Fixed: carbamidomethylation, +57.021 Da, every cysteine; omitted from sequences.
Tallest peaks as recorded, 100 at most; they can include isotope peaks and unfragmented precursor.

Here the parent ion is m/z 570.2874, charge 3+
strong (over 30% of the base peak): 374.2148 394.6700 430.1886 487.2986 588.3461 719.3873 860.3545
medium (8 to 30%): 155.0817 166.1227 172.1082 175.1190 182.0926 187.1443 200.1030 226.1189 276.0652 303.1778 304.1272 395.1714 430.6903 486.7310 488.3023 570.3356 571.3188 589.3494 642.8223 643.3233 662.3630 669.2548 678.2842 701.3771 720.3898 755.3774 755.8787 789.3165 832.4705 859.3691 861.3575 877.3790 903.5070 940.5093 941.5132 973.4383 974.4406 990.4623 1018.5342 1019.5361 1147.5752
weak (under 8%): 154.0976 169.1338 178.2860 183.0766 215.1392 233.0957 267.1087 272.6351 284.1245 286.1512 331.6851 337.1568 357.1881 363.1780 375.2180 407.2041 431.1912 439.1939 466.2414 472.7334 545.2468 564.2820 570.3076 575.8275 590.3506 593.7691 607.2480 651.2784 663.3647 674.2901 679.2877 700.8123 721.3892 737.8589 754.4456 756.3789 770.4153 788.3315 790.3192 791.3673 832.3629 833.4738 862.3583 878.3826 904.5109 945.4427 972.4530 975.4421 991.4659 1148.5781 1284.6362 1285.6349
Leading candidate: QAPQHEDALMTLAQR - 99%
Modifications: none
Formula: C71H117N23O24S
Mass error: +2.4 ppm
Intensity explained: 82%
Backbone bonds with an ion: 12 of 14
Taxon: Escherichia coli
Residues the ladder does not order: Q1-A2, P3-Q4
Ion assignments: 175.1190 is y1 | 303.1778 is y2 | 374.2148 is y3 | 487.2986 is y4 | 588.3461 is y5 | 719.3873 is y6 | 832.4705 is y7 | 903.5070 is y8 | 1018.5342 is y9 | 1147.5752 is y10 | 1284.6362 is y11 | 642.8223 is y11²⁺ | 755.3774 is y13²⁺ | 200.1030 is b2 | 877.3790 is b8 | 439.1939 is b8²⁺ | 990.4623 is b9 | 286.1512 is y2-NH3 | 357.1881 is y3-NH3 | 701.3771 is y6-H2O | 182.0926 is b2-H2O | 183.0766 is b2-NH3 | 407.2041 is b4-H2O | 545.2468 is b5-NH3 | 272.6351 is b5-H2O²⁺ | 674.2901 is b6-NH3 | 337.1568 is b6-H2O²⁺ | 788.3315 is b7-H2O | 789.3165 is b7-NH3 | 394.6700 is b7-H2O²⁺ | 859.3691 is b8-H2O | 860.3545 is b8-NH3 | 430.1886 is b8-H2O²⁺ | 972.4530 is b9-H2O | 973.4383 is b9-NH3 | 486.7310 is b9-H2O²⁺ | 172.1082 is a2 | 564.2820 is parent-H2O³⁺ | 187.1443 is internal-TL-CO | 215.1392 is internal-TL | 226.1189 is internal-PQ | 233.0957 is internal-MT | 267.1087 is internal-HE | 363.1780 is internal-PQH | 607.2480 is internal-PQHED | 678.2842 is internal-PQHEDA | 375.2180 is y3+i | 395.1714 is b7-H2O²⁺+i | 430.6903 is b8-H2O²⁺+i | 431.1912 is b8-H2O²⁺+2i | 488.3023 is y4+i | 589.3494 is y5+i | 590.3506 is y5+2i | 643.3233 is y11²⁺+i | 679.2877 is internal-PQHEDA+i | 720.3898 is y6+i | 721.3892 is y6+2i | 755.8787 is y13²⁺+i | 756.3789 is y13²⁺+2i | 790.3192 is b7-NH3+i | 833.4738 is y7+i | 861.3575 is b8-NH3+i | 862.3583 is b8-NH3+2i | 878.3826 is b8+i | 904.5109 is y8+i | 974.4406 is b9-NH3+i | 975.4421 is b9-NH3+2i | 991.4659 is b9+i | 1019.5361 is y9+i | 1148.5781 is y10+i | 1285.6349 is y11+i

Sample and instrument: The material is from Escherichia coli. The digesting enzyme was trypsin. Note that the instrument was Orbitrap Fusion Lumos.